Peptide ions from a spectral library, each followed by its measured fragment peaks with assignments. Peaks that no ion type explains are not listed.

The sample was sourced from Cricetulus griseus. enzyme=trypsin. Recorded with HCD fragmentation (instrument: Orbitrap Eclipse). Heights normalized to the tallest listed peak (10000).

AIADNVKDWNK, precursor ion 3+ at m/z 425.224
{157.134, 10000} [a(2)]
{545.271, 6230} [y(9)++]
{129.102, 5047} [y(1)-H2O]
{147.113, 3037} [y(1)]
{690.358, 3011} [y(5)]
{301.115, 2347} [int(ADN)]
{562.263, 1916} [y(4)]
{185.129, 1851} [b(2)]
{130.086, 1800} [y(1)-NH3]
{447.236, 1636} [y(3)]
{452.239, 1576} [y(7)++]
{371.193, 1494} [b(4)]
{509.752, 1393} [y(8)++]
{261.157, 1185} [y(2)]
{789.426, 1077} [y(6)]
{903.468, 743} [y(7)]
{673.333, 719} [y(5)-NH3]
{343.198, 715} [a(4)]
{400.184, 633} [int(ADNV)]
Probability correct: 0.99

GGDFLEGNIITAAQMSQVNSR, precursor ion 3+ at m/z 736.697
{690.354, 10000} [y(6)]
{821.395, 7622} [y(7)]
{949.453, 4517} [y(8)]
{1192.576, 3225} [y(11)]
{475.263, 3174} [y(4)]
{1020.491, 3091} [y(9)]
{603.322, 2529} [y(5)]
{376.194, 2455} [y(3)]
{903.423, 1790} [b(9)]
{1091.528, 1692} [y(10)]
{349.151, 1672} [a(4)]
{490.230, 1581} [b(5)]
{230.077, 1479} [b(3)]
{886.402, 1447} [b(9)-NH3]
{932.429, 1384} [y(8)-NH3]
{619.273, 1310} [b(6)]
{377.146, 1226} [b(4)]
{462.235, 1223} [a(5)]
{586.296, 1085} [y(5)-NH3]
{200.103, 1032} [int(AQ)]
{466.225, 990} [y(8)-H2O++]
{1305.657, 959} [y(12)]
{1016.506, 832} [b(10)]
{175.119, 809} [y(1)]
{1099.543, 759} [b(11)-H2O]
{414.199, 751} [int(LEGN)]
{285.156, 727} [int(GNI)]
{1003.467, 694} [y(9)-NH3]
{262.151, 687} [y(2)]
{173.092, 632} [int(TA)]
{1175.553, 617} [y(11)-NH3]
{1117.553, 616} [b(11)]
{1188.592, 577} [b(12)]
{301.115, 575} [int(EGN)]
{673.329, 557} [y(6)-NH3]
{261.159, 555} [int(FL)]
{773.314, 542} [b(8)-NH3]
{999.483, 541} [b(10)-NH3]
{885.408, 506} [b(9)-H2O]
{790.339, 504} [b(8)]
{215.139, 463} [int(IT)]
{233.165, 442} [int(FL-CO)]
{271.140, 441} [int(AAQ)]
{372.188, 418} [int(TAAQ)]
{1387.684, 410} [b(14)]
{228.135, 410} [int(NI)]
Probability correct: 0.99

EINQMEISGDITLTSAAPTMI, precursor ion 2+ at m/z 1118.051
{461.243, 10000} [y(4)]
{263.142, 2472} [y(2)]
{199.108, 2318} [int(PT)]
{532.280, 1997} [y(5)]
{330.148, 1807} [int(PTM)]
{181.097, 1501} [int(PT-H2O)]
{745.320, 1410} [b(6)]
{312.137, 1355} [int(PTM-H2O)]
{616.278, 1346} [b(5)]
{858.404, 1171} [b(7)]
{171.113, 1039} [int(PT-CO)]
{467.226, 999} [b(4)-H2O]
{243.109, 893} [int(NQ)]
{233.096, 822} [int(TM)]
{443.232, 715} [y(4)-H2O]
{840.395, 694} [b(7)-H2O]
{485.236, 687} [b(4)]
{727.308, 683} [b(6)-H2O]
{945.434, 649} [b(8)]
{728.299, 594} [b(6)-NH3]
{503.193, 582} [int(NQME)]
{364.191, 578} [y(3)]
{270.145, 575} [int(APT)]
{598.268, 567} [b(5)-H2O]
{205.101, 521} [int(TM-CO)]
{1230.567, 516} [b(11)]
{927.432, 450} [b(8)-H2O]
{1313.611, 437} [b(12)-H2O]
{374.149, 412} [int(NQM)]
{357.178, 394} [b(3)]
{356.193, 387} [int(INQ)]
{791.392, 379} [y(8)]
{346.179, 359} [y(3)-H2O]
{401.184, 339} [int(APTM)]
Probability correct: 0.99